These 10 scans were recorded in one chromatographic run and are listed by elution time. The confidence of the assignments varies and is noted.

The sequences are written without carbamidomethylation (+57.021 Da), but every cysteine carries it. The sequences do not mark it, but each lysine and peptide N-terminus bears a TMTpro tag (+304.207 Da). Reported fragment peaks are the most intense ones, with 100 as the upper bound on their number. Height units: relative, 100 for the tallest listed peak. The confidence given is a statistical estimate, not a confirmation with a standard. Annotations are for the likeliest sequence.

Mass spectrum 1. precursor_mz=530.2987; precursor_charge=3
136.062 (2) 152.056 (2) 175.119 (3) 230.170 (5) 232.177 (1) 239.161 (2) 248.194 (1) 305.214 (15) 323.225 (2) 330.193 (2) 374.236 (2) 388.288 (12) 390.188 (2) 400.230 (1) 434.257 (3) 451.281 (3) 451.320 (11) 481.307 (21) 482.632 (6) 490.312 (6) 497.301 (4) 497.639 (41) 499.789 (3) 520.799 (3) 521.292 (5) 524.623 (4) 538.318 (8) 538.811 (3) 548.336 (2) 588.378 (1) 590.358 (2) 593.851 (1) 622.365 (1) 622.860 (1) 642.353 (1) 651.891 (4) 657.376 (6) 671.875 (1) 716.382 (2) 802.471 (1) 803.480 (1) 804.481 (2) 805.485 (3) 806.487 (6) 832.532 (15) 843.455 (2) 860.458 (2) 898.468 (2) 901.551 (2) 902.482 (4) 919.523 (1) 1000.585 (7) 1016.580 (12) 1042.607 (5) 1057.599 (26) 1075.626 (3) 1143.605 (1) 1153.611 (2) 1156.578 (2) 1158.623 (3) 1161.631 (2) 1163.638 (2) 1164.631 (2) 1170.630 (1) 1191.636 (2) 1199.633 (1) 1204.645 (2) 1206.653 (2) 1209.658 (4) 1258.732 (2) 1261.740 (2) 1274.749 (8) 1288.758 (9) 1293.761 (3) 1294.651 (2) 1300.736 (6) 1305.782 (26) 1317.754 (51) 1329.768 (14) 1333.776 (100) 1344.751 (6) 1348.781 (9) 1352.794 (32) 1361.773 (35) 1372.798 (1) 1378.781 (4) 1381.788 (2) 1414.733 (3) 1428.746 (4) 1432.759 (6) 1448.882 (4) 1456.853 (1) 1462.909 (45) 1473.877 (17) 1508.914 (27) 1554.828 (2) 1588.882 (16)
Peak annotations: 451.32: y1; 832.53: y4; 434.26: b1; 590.36: b2; 901.55: y5-H3PO4; 451.28: y5-H3PO4++; 330.19: b3-H3PO4++; 520.80: b6-H3PO4++; 497.64: p-H3PO4+++; 524.62: p-NH3+++; 1588.88: p; 305.21: cleaved tag
Ranked matches: {"ERS[+79.9663]PQRK": 0.90}
Share of listed intensity explained: 16%; Species: Mus musculus

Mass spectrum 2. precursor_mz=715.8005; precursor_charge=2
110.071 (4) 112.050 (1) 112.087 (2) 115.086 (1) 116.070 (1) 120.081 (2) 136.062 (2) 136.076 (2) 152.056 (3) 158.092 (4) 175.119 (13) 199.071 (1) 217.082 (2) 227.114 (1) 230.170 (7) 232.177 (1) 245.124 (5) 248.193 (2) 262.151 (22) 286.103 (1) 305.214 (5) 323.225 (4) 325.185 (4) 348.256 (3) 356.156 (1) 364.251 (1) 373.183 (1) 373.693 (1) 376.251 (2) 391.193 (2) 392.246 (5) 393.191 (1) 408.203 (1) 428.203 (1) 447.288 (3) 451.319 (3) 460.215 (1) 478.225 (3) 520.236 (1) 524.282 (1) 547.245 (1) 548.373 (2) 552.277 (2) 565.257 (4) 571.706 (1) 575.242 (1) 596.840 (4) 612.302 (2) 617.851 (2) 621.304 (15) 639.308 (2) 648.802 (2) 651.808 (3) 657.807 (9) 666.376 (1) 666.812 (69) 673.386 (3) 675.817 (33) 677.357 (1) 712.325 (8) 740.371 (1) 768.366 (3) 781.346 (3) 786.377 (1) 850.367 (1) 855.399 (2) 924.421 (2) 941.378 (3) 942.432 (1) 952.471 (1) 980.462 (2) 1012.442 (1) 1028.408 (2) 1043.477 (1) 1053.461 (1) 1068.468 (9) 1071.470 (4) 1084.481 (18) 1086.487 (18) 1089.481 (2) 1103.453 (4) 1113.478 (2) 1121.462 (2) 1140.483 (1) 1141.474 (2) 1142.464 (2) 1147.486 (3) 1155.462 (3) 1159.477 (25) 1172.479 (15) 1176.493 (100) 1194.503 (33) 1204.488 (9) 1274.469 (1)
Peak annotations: 175.12: y1; 262.15: y2; 391.19: y3; 478.23: y4; 565.26: y5; 712.33: y6; 392.25: b1; 552.28: b2; 158.09: y1-NH3; 245.12: y2-NH3; 373.18: y3-H2O; 460.22: y4-H2O; 547.25: y5-H2O; 781.35: y7-H3PO4; 941.38: y8-H3PO4; 621.30: b3-H3PO4; 768.37: b4-H3PO4; 855.40: b5-H3PO4; 942.43: b6-H3PO4; 1071.47: b7-H3PO4; 364.25: a1; 524.28: a2; 666.81: p-H3PO4++; 112.09: imm R-NH3; 120.08: imm F; 305.21: cleaved tag
Ranked matches: {"SCS[+79.9663]FSSESR": 0.95}
Share of listed intensity explained: 32%; Species: Mus musculus

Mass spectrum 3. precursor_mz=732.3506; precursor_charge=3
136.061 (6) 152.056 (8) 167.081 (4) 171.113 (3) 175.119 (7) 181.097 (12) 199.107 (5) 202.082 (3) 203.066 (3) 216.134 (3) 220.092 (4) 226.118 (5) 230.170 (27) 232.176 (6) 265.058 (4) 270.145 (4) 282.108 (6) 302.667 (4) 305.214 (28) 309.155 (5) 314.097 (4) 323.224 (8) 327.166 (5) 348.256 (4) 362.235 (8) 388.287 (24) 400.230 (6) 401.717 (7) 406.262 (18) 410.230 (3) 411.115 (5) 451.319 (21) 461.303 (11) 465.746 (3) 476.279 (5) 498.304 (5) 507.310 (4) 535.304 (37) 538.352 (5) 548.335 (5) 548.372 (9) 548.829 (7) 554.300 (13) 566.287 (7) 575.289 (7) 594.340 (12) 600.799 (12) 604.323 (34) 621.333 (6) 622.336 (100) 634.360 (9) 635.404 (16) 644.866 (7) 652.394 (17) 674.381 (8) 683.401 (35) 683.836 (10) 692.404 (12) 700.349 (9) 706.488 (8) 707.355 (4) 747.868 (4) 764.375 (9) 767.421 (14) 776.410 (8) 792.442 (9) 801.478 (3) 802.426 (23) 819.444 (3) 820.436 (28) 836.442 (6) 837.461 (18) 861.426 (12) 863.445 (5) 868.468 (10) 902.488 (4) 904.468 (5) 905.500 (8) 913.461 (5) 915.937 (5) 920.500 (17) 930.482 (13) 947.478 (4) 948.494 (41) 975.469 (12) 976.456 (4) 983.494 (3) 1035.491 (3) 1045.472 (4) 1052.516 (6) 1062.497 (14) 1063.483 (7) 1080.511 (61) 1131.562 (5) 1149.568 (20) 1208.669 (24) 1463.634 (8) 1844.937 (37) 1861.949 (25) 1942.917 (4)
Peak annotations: 220.09: y2; 652.39: y3; 767.42: y4; 868.47: y5; 983.49: y6; 406.26: b1; 535.30: b2; 622.34: b3; 820.44: b5; 948.49: b6; 202.08: y2-H2O; 203.07: y2-NH3; 1052.52: y7-H3PO4; 1149.57: y8-H3PO4; 575.29: y8-H3PO4++; 604.32: b3-H2O; 802.43: b5-H2O; 930.48: b6-H2O; 507.31: a2; 594.34: a3; 792.44: a5; 920.50: a6; 309.16: internal PTQ-H2O; 327.17: internal PTQ; 305.21: cleaved tag
Ranked matches: {"TESPTQPS[+79.9663]DTDKNS": 0.99}
Share of listed intensity explained: 39%; Species: Mus musculus

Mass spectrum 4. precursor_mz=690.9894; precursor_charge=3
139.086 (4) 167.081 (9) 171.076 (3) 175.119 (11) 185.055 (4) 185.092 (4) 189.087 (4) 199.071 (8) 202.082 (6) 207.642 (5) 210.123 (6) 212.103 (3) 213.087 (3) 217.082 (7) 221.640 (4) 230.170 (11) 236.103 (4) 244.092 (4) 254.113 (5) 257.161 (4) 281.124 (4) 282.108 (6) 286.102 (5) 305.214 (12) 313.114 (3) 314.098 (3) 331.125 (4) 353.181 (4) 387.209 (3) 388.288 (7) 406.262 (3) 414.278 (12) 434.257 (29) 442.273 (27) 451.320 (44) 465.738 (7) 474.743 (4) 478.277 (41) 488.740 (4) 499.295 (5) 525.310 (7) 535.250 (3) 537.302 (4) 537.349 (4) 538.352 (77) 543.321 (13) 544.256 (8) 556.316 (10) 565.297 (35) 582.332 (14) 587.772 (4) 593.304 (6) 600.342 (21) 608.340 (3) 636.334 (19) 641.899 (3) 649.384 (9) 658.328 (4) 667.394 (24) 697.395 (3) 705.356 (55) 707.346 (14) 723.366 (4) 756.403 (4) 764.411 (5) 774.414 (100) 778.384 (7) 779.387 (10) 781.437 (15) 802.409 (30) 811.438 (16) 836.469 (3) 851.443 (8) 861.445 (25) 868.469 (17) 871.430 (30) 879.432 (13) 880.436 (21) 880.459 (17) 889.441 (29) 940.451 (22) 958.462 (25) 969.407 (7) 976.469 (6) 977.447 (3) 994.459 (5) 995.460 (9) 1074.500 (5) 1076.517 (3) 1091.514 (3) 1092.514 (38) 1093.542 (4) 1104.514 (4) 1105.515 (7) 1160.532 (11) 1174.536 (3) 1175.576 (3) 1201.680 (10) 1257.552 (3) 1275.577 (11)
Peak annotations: 451.32: y1; 538.35: y2; 667.39: y3; 781.44: y4; 868.47: y5; 434.26: b1; 565.30: b2; 636.33: b3; 649.38: y3-H2O; 764.41: y4-NH3; 851.44: y5-NH3; 705.36: b4-H3PO4; 802.41: b5-H3PO4; 889.44: b6-H3PO4; 969.41: b6-H2O; 976.47: b7-H3PO4; 1105.52: b8-H3PO4; 406.26: a1; 537.30: a2; 608.34: a3; 658.33: p-H3PO4+++; 313.11: internal ESN-H2O; 331.13: internal ESN; 305.21: cleaved tag
Ranked matches: {"EMAS[+79.9663]PSSESNESK": 0.90, "EMASPS[+79.9663]SESNESK": 0.05}
The doubt is over which residue is modified.
Share of listed intensity explained: 37%; Species: Mus musculus

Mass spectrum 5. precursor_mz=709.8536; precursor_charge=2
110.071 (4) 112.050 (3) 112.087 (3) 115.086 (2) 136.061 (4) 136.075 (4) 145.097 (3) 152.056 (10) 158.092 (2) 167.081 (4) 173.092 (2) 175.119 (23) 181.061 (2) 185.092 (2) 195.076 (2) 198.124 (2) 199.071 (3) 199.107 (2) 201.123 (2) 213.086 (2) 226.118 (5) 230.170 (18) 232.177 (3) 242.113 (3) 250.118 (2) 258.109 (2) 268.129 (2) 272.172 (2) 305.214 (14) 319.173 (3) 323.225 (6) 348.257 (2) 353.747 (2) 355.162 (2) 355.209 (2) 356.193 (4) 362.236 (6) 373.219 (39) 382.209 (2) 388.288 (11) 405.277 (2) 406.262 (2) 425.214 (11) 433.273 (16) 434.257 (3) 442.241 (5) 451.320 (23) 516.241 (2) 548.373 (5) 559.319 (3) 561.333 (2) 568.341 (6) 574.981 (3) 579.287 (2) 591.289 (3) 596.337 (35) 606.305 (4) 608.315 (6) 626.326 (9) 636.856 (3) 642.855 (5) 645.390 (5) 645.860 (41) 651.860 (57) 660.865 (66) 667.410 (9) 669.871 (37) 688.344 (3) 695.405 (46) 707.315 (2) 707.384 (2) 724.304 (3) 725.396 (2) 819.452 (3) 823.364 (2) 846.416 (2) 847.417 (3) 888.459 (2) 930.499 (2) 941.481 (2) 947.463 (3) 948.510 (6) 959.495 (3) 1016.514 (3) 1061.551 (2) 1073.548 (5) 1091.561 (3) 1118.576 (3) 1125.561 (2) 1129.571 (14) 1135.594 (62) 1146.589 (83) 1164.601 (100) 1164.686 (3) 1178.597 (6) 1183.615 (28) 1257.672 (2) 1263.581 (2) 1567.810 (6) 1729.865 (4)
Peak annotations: 175.12: y1; 373.22: y3; 724.30: y6; 823.36: y7; 362.24: b1; 433.27: b2; 596.34: b3; 695.41: b4; 158.09: y1-NH3; 355.21: y3-H2O; 356.19: y3-NH3; 442.24: y4-H3PO4; 626.33: y6-H3PO4; 725.40: y7-H3PO4; 888.46: y8-H3PO4; 959.50: y9-H3PO4; 948.51: b7-H3PO4; 405.28: a2; 568.34: a3; 667.41: a4; 660.87: p-H3PO4++; 112.09: imm R-NH3; 136.08: imm Y; 305.21: cleaved tag
Ranked matches: {"GAYVPSS[+79.9663]PTR": 0.95}
Share of listed intensity explained: 31%; Species: Mus musculus

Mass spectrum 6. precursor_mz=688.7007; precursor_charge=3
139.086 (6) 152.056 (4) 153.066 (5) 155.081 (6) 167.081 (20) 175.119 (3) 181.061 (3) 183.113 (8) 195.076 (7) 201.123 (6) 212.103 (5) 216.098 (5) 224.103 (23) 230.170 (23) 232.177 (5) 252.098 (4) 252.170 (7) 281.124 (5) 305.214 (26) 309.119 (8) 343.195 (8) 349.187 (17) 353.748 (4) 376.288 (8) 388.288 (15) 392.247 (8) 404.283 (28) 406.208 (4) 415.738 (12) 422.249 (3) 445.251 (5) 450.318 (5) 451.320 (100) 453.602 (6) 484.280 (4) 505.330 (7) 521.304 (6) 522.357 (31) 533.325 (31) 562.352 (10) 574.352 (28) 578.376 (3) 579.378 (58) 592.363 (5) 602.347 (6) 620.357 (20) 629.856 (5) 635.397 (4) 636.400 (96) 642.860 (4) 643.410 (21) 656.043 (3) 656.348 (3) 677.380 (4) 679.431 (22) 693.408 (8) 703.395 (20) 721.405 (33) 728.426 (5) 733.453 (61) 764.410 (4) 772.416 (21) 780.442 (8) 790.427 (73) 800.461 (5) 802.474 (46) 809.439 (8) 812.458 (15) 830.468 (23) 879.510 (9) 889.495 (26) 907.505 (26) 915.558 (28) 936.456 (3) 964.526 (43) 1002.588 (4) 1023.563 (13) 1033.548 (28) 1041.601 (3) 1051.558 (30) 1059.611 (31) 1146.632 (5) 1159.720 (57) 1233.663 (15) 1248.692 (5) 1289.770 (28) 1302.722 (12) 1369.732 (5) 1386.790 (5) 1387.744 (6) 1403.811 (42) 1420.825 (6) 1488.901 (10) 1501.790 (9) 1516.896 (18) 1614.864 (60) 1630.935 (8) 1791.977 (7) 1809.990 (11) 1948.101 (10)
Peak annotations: 451.32: y1; 522.36: y2; 579.38: y3; 636.40: y4; 733.45: y5; 404.28: b1; 533.33: b2; 620.36: b3; 721.41: b4; 907.51: b6; 964.53: b7; 1051.56: b8; 562.35: y3-NH3; 802.47: y6-H3PO4; 915.56: y7-H3PO4; 1002.59: y8-H3PO4; 1059.61: y9-H3PO4; 602.35: b3-H2O; 703.40: b4-H2O; 790.43: b5-H2O; 889.50: b6-H2O; 1033.55: b8-H2O; 1146.63: b9-H2O; 1233.66: b10-H3PO4; 1387.74: b12-H3PO4; 376.29: a1; 505.33: a2; 592.36: a3; 693.41: a4; 879.51: a6; 1023.56: a8; 656.04: p-H3PO4+++; 155.08: internal PG; 183.11: internal SI-H2O; 201.12: internal SI; 212.10: internal PGG; 305.21: cleaved tag
Ranked matches: {"VESTSVGSIS[+79.9663]PGGAK": 0.99}
Share of listed intensity explained: 58%; Species: Mus musculus

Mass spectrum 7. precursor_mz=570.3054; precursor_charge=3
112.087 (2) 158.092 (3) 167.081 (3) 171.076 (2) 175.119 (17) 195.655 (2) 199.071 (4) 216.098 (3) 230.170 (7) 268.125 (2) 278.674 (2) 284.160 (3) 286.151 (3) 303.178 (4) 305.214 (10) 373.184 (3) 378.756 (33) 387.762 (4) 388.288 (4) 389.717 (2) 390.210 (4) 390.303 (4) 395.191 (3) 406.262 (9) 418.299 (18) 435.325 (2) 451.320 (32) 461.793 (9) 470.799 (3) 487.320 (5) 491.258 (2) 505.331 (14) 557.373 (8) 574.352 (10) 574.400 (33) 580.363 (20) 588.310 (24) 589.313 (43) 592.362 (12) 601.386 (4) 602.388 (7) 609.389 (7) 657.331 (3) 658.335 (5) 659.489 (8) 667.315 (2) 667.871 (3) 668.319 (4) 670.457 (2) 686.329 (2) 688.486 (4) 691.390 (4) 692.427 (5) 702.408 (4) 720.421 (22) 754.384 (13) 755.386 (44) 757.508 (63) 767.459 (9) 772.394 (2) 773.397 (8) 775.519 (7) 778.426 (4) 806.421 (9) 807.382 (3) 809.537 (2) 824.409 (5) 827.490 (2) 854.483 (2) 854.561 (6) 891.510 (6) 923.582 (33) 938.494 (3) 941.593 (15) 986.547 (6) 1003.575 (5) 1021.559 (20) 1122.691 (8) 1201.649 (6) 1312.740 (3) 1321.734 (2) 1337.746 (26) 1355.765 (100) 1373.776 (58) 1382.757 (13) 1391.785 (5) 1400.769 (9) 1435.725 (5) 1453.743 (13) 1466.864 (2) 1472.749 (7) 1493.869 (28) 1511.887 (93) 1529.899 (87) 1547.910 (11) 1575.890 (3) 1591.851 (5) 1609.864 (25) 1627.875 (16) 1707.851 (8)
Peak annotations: 451.32: y1; 580.36: y2; 418.30: b1; 505.33: b2; 592.36: b3; 720.42: b4; 691.39: y3-H2O; 778.43: y4-H3PO4; 389.72: y4-H3PO4++; 891.51: y5-H3PO4; 487.32: b2-H2O; 574.35: b3-H2O; 702.41: b4-H2O; 390.30: a1; 692.43: a4; 305.21: cleaved tag
Ranked matches: {"LSSQLS[+79.9663]EEK": 0.90}
Share of listed intensity explained: 14%; Species: Mus musculus

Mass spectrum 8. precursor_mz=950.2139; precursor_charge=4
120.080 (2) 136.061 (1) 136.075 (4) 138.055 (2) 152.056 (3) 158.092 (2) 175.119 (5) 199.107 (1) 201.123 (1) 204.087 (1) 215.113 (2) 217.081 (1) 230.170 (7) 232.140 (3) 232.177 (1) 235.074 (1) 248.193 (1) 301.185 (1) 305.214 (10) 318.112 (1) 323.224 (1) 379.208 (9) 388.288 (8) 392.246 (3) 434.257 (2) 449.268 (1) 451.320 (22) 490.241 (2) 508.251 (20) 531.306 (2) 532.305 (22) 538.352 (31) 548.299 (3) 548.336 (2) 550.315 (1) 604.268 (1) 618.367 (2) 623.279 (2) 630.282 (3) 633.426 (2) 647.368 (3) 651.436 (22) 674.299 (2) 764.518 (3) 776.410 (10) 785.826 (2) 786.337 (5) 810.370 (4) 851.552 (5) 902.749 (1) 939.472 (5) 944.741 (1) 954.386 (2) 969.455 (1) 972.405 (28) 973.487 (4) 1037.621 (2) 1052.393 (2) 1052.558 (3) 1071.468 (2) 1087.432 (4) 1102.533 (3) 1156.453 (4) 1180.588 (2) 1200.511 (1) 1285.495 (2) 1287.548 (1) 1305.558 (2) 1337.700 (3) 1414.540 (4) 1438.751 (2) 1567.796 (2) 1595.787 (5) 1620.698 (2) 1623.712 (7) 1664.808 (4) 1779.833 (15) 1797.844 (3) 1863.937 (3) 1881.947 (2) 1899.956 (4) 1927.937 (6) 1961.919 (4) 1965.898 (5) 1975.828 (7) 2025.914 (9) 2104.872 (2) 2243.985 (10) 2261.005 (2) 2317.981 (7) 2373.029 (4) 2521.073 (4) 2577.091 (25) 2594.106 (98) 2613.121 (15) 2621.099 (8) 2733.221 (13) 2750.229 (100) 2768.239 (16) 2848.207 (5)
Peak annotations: 451.32: y1; 538.35: y2; 651.44: y3; 764.52: y4; 851.55: y5; 392.25: b1; 449.27: b2; 630.28: b3; 1071.47: b7; 1200.51: b8; 2025.91: b12; 633.43: y3-H2O; 532.31: b3-H3PO4; 810.37: b5-H2O; 973.49: b7-H3PO4; 1102.53: b8-H3PO4; 1927.94: b12-H3PO4; 1961.92: b12-CH4SO; 305.21: cleaved tag
Ranked matches: {"SGT[+79.9663]PTQDEM[+15.9949]MDKPTSSSVDTM[+15.9949]SLLSK": 0.55, "SGTPT[+79.9663]QDEM[+15.9949]MDKPTSSSVDTM[+15.9949]SLLSK": 0.20, "SGTPT[+79.9663]QDEMM[+15.9949]DKPTSSSVDTM[+15.9949]SLLSK": 0.15}
The doubt is over which residue is modified.
Species: Mus musculus

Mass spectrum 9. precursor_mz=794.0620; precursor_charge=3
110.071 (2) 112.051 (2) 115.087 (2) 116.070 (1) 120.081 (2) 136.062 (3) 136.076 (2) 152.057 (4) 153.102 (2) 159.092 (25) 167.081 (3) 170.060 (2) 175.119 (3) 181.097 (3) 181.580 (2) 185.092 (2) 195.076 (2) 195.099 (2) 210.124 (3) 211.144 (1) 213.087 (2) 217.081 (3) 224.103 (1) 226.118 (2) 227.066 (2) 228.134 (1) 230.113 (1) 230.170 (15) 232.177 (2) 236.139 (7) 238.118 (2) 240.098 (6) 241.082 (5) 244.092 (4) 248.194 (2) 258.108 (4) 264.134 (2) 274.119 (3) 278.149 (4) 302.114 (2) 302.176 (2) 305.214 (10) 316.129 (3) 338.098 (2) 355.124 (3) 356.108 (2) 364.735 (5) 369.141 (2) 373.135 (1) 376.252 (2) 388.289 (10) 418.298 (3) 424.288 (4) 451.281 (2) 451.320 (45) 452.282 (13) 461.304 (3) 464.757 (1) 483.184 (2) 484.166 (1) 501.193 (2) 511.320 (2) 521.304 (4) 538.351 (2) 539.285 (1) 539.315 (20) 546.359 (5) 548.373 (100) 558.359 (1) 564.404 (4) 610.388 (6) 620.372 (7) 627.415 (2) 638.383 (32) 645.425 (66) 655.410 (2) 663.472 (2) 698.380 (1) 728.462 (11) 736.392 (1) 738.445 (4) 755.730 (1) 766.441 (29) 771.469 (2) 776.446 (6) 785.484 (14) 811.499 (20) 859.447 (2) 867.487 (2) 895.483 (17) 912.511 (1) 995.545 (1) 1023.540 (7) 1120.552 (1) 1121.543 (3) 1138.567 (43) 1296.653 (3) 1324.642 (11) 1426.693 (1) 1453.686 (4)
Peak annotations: 451.32: y1; 548.37: y2; 645.43: y3; 452.28: b1; 539.32: b2; 638.38: b3; 766.44: b4; 895.48: b5; 1023.54: b6; 1138.57: b7; 1324.64: b8; 1453.69: b9; 627.42: y3-H2O; 728.46: y4-H3PO4; 364.74: y4-H3PO4++; 521.30: b2-H2O; 620.37: b3-H2O; 1120.55: b7-H2O; 1121.54: b7-NH3; 424.29: a1; 511.32: a2; 610.39: a3; 738.45: a4; 867.49: a5; 995.55: a6; 1296.65: a8; 228.13: internal VQ; 230.11: internal QE-CO; 240.10: internal QE-H2O; 244.09: internal QD; 258.11: internal QE; 274.12: internal DW-CO; 302.11: internal DW; 316.13: internal WE; 355.12: internal EQD-H2O; 373.14: internal EQD; 501.19: internal QEQD; 120.08: imm F; 159.09: imm W; 305.21: cleaved tag
Ranked matches: {"FSVQEQDWETT[+79.9663]PPK": 0.98}
Share of listed intensity explained: 73%; Species: Mus musculus

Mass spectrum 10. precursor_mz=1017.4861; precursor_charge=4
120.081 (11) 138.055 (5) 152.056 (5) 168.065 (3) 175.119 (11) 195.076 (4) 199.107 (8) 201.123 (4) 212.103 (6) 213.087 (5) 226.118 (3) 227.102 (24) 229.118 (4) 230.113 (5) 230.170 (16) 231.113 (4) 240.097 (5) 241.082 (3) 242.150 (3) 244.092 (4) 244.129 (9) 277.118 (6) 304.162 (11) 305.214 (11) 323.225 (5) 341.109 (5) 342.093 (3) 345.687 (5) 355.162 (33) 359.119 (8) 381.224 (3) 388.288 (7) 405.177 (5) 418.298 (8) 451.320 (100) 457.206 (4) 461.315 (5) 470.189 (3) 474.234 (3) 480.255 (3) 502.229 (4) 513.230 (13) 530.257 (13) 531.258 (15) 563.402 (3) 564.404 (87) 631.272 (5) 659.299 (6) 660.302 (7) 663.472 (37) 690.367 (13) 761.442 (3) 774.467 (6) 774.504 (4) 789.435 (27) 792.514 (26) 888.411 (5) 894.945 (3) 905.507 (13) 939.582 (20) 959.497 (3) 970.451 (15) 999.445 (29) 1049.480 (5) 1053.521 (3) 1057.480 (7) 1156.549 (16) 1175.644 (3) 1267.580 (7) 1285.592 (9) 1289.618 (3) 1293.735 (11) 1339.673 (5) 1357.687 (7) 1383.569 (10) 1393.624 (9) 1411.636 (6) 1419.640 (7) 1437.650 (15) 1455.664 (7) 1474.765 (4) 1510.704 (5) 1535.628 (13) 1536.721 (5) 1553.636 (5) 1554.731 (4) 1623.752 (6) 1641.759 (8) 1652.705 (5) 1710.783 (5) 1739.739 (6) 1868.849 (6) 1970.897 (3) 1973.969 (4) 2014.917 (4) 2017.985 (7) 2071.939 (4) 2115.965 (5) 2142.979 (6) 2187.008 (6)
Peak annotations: 451.32: y1; 564.40: y2; 663.47: y3; 792.51: y4; 939.58: y5; 1293.74: y8; 461.32: b1; 1383.57: b8; 774.50: y4-H2O; 690.37: b3-H3PO4; 345.69: b3-H3PO4++; 789.44: b4-H3PO4; 970.45: b5-H2O; 1057.48: b6-H3PO4; 1156.55: b7-H3PO4; 1285.59: b8-H3PO4; 1553.64: b10-H2O; 1652.71: b11-H2O; 1739.74: b12-H2O; 199.11: internal PE-CO; 201.12: internal VT; 212.10: internal TQ-H2O; 213.09: internal DP; 227.10: internal PE; 229.12: internal VE; 230.11: internal TQ; 242.15: internal IQ; 244.09: internal QD; 277.12: internal FE; 355.16: internal PEQ; 359.12: internal QDD; 405.18: internal EQF; 470.19: internal DPEQ; 502.23: internal PEQF; 631.27: internal PEQFE; 120.08: imm F; 305.21: cleaved tag
Ranked matches: {"RCS[+79.9663]VTS[+79.9663]VESTVSSGTQTAIQDDPEQFEVIK": 0.50, "RCS[+79.9663]VT[+79.9663]SVESTVSSGTQTAIQDDPEQFEVIK": 0.40}
The doubt is over which residue is modified.
Species: Mus musculus

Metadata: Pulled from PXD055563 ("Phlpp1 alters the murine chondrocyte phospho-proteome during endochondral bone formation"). Organism of origin: Mus musculus. Peptides were generated by digestion with trypsin. Instrument: Orbitrap Fusion Lumos.